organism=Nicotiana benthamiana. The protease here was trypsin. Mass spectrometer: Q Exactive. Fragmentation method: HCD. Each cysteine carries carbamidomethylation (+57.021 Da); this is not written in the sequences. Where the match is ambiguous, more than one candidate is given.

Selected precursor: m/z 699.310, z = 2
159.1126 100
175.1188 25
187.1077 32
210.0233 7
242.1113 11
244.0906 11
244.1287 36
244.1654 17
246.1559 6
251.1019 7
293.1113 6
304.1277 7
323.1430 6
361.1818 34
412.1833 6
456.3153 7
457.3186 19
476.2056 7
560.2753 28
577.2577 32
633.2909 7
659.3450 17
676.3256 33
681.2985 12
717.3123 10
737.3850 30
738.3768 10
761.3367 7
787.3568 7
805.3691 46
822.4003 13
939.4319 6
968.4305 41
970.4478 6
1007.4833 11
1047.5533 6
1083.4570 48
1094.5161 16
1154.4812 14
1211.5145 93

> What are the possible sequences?
SVGADYEVTDGER (confidence 99%)

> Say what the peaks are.
159.1126 [a2+]; 175.1188 [y1+]; 187.1077 [b2+]; 244.0906 [int GAD]; 244.1287 [b3+]; 293.1113 [int YE]; 361.1818 [y3+]; 412.1833 [b5-H2O+]; 476.2056 [y4+]; 577.2577 [y5+]; 676.3256 [y6+]; 787.3568 [y7-H2O+]; 805.3691 [y7+]; 968.4305 [y8+]; 1083.4570 [y9+]; 1211.5145 [y11+]

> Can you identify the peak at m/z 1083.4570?
The peak at m/z 1083.4570 is the ion y9+, which here means the last 9 residues (DYEVTDGER), charge 1+.